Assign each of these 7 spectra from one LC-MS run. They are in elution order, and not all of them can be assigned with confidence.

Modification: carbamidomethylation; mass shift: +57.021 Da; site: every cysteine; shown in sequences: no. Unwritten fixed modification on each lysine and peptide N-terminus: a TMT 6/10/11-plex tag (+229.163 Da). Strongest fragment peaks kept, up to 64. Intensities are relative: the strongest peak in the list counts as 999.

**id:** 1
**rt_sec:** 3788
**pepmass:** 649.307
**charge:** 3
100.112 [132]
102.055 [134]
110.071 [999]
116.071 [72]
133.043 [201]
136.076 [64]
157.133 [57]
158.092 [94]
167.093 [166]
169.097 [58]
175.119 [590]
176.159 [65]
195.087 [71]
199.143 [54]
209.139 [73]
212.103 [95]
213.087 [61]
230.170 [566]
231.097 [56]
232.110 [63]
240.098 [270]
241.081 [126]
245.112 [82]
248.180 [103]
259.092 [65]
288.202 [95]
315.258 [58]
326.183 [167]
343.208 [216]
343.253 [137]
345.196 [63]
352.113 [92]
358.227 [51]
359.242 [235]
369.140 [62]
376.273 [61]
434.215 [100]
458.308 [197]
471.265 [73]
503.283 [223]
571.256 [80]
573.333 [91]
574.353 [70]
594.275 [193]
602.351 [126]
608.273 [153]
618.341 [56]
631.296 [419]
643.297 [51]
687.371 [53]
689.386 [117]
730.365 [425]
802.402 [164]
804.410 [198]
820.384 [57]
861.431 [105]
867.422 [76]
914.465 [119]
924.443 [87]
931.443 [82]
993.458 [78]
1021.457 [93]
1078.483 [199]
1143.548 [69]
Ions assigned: {"y1": 175.119, "y3": 343.208, "y4": 471.265, "y5": 631.296, "y6": 730.365, "y7": 867.422, "y7 2+": 434.215, "y8": 924.443, "y10 2+": 571.256, "b1": 343.253, "b2": 503.283, "b3": 602.351, "b4": 689.386, "b5": 804.410, "b6": 861.431, "b7": 1021.457, "b8": 1078.483, "b9 2+": 608.273, "y1-NH3": 158.092, "y3-NH3": 326.183, "a1": 315.258, "a3": 574.353, "prec-NH3 3+": 643.297, "internal GH-CO": 167.093, "internal PA": 169.097, "internal GH": 195.087, "immonium H": 110.071, "immonium C(cam)": 133.043, "intact tag": 230.170}
Call: LCVSN[Deamidated]GCGHVCQPAR with an M+1 precursor
ID confidence: strong
Backbone bonds with an ion: 13 of 14

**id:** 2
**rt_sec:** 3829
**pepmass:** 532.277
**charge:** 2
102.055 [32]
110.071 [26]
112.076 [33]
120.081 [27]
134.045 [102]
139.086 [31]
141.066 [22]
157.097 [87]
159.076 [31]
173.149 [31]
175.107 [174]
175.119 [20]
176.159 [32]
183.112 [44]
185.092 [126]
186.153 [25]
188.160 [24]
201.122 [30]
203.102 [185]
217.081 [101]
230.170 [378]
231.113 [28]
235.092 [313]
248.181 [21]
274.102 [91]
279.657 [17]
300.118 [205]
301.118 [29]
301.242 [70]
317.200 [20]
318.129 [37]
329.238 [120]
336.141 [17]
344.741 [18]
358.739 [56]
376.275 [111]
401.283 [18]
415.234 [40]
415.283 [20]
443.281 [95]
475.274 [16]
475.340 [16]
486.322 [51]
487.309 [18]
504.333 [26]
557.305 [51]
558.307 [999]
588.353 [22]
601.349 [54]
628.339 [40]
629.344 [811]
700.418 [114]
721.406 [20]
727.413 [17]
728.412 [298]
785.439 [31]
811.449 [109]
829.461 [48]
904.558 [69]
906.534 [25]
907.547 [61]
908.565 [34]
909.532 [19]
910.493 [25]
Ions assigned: {"y1": 134.045, "y2": 235.092, "y3": 336.141, "b1": 329.238, "b2": 443.281, "b3": 558.307, "b4": 629.344, "b5": 728.412, "b6": 829.461, "y2-H2O": 217.081, "y3-H2O": 318.129, "b6-H2O": 811.449, "a1": 301.242, "a2": 415.283, "a4": 601.349, "a5": 700.418, "internal TT-CO": 175.107, "internal VT-H2O": 183.112, "internal TT-H2O": 185.092, "internal VT": 201.122, "internal TT": 203.102, "intact tag": 230.170}
Call: VNDAVTTD
ID confidence: very strong
Backbone bonds with an ion: 7 of 7
Cleavage: one end was not made by the enzyme

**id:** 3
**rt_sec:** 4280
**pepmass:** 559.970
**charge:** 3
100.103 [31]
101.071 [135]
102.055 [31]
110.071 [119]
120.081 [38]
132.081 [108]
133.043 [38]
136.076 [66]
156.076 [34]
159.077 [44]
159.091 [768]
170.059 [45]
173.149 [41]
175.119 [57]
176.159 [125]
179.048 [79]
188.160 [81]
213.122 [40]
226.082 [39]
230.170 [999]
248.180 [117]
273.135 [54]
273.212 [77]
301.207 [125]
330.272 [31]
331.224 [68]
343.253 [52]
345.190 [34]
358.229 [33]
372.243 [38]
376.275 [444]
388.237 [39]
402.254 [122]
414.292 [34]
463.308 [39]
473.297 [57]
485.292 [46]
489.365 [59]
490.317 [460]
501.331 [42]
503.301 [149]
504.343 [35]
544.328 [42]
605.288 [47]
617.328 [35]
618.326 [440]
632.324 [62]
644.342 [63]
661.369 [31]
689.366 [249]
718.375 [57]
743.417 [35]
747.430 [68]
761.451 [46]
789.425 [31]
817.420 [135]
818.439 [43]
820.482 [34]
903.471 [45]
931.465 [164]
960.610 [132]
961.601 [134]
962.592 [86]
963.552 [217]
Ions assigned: {"y1": 376.275, "y2": 490.317, "y4": 747.430, "b2": 402.254, "b3": 503.301, "b4": 618.326, "b5": 689.366, "b6": 817.420, "b7": 931.465, "y2-NH3": 473.297, "y3-NH3": 544.328, "b3-H2O": 485.292, "a5": 661.369, "a6": 789.425, "a7": 903.471, "immonium Q": 101.071, "immonium W": 159.091, "intact tag": 230.170}
Call: TATN[Deamidated]AQNWANK
ID confidence: very strong
Backbone bonds with an ion: 8 of 10

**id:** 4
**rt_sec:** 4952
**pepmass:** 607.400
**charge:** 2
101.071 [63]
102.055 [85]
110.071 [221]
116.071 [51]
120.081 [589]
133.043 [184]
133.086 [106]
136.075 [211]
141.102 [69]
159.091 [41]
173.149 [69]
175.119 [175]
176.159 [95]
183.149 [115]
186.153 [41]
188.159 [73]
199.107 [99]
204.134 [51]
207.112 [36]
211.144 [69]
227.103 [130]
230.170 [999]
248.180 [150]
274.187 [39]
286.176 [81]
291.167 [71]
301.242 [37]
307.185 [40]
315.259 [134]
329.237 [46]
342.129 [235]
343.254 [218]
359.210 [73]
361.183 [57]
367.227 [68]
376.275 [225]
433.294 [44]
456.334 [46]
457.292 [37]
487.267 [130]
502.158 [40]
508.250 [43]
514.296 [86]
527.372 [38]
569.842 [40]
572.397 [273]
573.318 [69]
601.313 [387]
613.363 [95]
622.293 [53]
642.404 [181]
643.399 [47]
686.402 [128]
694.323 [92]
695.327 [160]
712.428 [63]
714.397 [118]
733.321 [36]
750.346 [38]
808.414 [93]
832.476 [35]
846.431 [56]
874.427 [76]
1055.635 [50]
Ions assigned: -
Call: none found

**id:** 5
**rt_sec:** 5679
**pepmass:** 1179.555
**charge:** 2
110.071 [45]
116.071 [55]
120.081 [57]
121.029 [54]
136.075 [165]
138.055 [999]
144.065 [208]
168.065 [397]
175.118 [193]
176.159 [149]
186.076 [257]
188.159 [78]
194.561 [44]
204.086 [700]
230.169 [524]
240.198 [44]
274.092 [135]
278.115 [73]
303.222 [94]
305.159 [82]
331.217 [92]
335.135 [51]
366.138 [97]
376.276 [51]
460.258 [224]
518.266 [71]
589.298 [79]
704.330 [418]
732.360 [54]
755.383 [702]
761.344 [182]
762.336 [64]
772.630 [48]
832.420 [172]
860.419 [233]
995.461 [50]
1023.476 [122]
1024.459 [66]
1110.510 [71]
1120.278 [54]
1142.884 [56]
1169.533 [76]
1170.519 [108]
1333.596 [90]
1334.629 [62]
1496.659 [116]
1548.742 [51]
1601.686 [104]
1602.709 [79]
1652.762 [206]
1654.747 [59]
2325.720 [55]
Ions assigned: {"y1": 175.118, "y6": 755.383, "y11": 1333.596, "y12": 1496.659, "y14": 1652.762, "b1": 331.217, "b2": 460.258, "b3": 589.298, "b4": 704.330, "b5": 761.344, "b6": 860.419, "b7": 1023.476, "b8": 1110.510, "b12": 1601.686, "y2-NH3": 305.159, "y4-NH3": 518.266, "a1": 303.222, "a6": 832.420, "prec-H2O 2+": 1169.533, "internal NY": 278.115, "internal GYN": 335.135, "immonium F": 120.081, "immonium Y": 136.075, "intact tag": 230.169}
Call: TEEDGVYSVNYDGYNVFR with an M+2 precursor
ID confidence: very strong
Backbone bonds with an ion: 10 of 17

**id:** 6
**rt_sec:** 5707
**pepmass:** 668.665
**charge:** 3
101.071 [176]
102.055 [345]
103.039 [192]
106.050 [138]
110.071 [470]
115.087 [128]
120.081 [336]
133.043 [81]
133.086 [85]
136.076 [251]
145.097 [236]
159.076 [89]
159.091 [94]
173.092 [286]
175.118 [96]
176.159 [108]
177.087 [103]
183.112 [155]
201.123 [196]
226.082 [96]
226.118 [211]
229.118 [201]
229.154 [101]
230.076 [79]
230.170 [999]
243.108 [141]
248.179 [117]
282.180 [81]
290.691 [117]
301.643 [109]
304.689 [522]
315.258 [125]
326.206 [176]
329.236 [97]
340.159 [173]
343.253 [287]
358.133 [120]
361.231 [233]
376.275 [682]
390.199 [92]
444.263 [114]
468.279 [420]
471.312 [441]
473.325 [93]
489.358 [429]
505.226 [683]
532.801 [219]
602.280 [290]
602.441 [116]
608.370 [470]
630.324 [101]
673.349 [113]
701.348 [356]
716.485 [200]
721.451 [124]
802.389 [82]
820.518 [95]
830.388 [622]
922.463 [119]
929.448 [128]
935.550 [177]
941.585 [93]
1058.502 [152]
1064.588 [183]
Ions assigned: {"y1": 106.050, "y2": 177.087, "b1": 390.199, "b2": 505.226, "b3": 602.280, "b4": 701.348, "b5": 830.388, "b6": 929.448, "b7": 1058.502, "y2-H2O": 159.076, "a4": 673.349, "immonium Q": 101.071, "immonium E": 102.055, "immonium C(cam)": 133.043, "intact tag": 230.170}
Call: CDPVEVELDNQVVTAS
ID confidence: very strong
Backbone bonds with an ion: 9 of 15
Cleavage: one end was not made by the enzyme

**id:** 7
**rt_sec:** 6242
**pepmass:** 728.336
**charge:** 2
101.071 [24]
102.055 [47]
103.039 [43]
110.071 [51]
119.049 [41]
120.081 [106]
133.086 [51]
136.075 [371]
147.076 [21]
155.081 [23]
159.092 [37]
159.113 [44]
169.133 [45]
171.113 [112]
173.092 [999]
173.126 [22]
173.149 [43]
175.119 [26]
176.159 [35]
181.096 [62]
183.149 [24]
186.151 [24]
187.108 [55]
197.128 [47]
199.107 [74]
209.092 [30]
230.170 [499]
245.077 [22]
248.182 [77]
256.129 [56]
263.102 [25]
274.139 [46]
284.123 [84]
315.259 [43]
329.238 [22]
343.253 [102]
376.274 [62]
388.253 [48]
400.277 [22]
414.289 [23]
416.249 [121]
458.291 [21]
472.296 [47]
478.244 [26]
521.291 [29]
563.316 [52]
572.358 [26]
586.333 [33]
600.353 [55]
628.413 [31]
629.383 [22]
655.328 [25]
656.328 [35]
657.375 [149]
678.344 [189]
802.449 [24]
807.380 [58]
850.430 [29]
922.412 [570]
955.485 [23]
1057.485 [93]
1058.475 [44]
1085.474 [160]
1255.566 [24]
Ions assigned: {"y2": 173.092, "y3": 274.139, "b1": 416.249, "b2": 563.316, "b3": 678.344, "b4": 807.380, "b5": 922.412, "b6": 1085.474, "y2-H2O": 155.081, "y3-H2O": 256.129, "a1": 388.253, "a6": 1057.485, "internal PT-CO": 171.113, "internal PT-H2O": 181.096, "internal PT": 199.107, "internal DE": 245.077, "internal FD": 263.102, "immonium E": 102.055, "immonium F": 120.081, "immonium Y": 136.075, "immonium W": 159.092, "intact tag": 230.170}
Call: WFDEDYPTPG
ID confidence: very strong
Backbone bonds with an ion: 8 of 9
Cleavage: one end was not made by the enzyme

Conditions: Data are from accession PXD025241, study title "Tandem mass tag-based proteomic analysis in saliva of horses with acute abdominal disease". Derived from Equus caballus. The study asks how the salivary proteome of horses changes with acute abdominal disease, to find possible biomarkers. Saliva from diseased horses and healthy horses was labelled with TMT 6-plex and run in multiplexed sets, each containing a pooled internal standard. The sample: material: saliva; mixed conditions: acute abdominal disease and healthy horses with pooled internal standard. Proteins were proteolysed with trypsin. Spectra from Q Exactive Plus.